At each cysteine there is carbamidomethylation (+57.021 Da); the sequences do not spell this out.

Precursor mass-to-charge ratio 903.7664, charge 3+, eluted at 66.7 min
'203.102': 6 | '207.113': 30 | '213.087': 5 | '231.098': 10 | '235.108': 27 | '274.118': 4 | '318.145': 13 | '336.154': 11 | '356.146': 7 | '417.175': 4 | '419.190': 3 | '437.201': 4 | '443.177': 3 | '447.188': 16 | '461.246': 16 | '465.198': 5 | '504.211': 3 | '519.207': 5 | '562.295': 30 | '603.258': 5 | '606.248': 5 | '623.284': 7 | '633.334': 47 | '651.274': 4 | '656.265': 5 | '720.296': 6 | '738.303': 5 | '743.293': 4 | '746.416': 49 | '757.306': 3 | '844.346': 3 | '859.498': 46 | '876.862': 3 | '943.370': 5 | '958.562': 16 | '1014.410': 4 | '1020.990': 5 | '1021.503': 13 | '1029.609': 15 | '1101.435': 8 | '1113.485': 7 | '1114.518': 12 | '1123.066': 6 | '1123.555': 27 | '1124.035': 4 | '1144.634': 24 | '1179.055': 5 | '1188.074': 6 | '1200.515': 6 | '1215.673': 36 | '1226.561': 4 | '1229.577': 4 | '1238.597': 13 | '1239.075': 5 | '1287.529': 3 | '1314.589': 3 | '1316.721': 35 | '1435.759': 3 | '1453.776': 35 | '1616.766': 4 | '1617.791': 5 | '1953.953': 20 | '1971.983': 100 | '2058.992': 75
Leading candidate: YATEWSPEEYHTADAVILATGASAR, 0.99
PTMs: none | Chemical formula: C120H177N31O41 | Precursor error: +2.0 ppm | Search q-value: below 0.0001 | Protein match: Thioredoxin reductase (SMACR_01623, A0A8S9A557) | Residues: 98-122 | Species: Sordaria macrospora | Precursor neutral mass: 2708.277 Da
Annotated peaks:
mz,ion
461.246,y5+
562.295,y6+ +T
633.334,y7+ +A
746.416,y8+ +L
859.498,y9+ +I
958.562,y10+ +V
1029.609,y11+ +A
1144.634,y12+ +D
1215.673,y13+ +A
1316.721,y14+ +T
1453.776,y15+ +H
1971.983,y19+
2058.992,y20+ +S
1123.066,y21++ +W
235.108,b2+ +YA
336.154,b3+ +T
465.198,b4+ +E
651.274,b5+ +W
738.303,b6+ +S
1435.759,y15-H2O+
1953.953,y19-H2O+
1020.990,y20-H2O++
1021.503,y20-NH3++
1114.518,y21-NH3++
1179.055,y22-NH3++
1229.577,y23-NH3++
318.145,b3-H2O+
447.188,b4-H2O+
720.296,b6-H2O+
207.113,a2+
437.201,a4+
623.284,a5+
203.102,int TE-CO
213.087,int TE-H2O
231.098,int TE
274.118,int WS
356.146,int PEE
417.175,int TEW
443.177,int SPEE
504.211,int TEWS
519.207,int PEEY
656.265,int PEEYH

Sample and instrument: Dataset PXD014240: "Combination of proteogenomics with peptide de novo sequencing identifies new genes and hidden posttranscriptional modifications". Organism(s): Sordaria macrospora. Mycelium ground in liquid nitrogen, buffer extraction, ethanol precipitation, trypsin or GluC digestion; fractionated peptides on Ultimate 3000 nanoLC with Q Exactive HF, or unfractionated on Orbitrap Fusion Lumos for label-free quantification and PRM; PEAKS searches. The sample: strain: R19027 (wild type); genotype: wild type; genome: PRJNA391581; material: mycelium; time: 7 days; medium: BMM liquid medium; method: trypsin digestion, pH 8. Protease for the digest: trypsin.